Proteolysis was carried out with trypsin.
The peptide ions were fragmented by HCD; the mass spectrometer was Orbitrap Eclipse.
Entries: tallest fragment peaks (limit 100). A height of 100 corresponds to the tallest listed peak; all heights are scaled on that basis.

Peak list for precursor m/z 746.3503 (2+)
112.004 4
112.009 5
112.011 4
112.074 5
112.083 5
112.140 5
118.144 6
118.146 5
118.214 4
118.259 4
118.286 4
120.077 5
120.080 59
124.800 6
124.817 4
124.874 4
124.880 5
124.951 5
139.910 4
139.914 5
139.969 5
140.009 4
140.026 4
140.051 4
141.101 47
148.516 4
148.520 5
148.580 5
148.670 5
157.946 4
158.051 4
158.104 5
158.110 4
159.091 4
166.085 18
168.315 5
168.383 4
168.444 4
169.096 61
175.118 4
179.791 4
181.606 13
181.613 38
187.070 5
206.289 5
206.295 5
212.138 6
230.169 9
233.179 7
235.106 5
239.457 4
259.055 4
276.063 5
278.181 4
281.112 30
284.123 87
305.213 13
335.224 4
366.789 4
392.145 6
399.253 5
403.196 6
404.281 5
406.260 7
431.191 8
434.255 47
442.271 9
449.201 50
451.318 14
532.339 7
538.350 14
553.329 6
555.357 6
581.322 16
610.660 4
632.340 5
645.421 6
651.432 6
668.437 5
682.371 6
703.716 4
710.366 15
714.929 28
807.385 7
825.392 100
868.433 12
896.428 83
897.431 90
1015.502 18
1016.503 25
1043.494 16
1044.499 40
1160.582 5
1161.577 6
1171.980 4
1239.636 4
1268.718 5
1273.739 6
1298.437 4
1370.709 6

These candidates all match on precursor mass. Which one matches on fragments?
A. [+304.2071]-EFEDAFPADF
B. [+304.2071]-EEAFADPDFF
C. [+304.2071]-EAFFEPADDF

Choice A ([+304.2071]-EFEDAFPADF).

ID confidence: very high, 99%
Interpreted peaks: {"825.392": "b4", "897.431": "b5 iso1", "284.123": "PAD internal", "896.428": "b5", "120.080": "imm F", "449.201": "y4", "434.255": "b1", "281.112": "y2", "166.085": "y1", "1015.502": "a6", "1043.494": "b6", "581.322": "b2", "710.366": "b3", "305.213": "cleaved tag", "868.433": "a5", "431.191": "y4-H2O", "807.385": "b4-H2O", "406.260": "a1", "392.145": "FED internal", "553.329": "a2", "682.371": "a3"}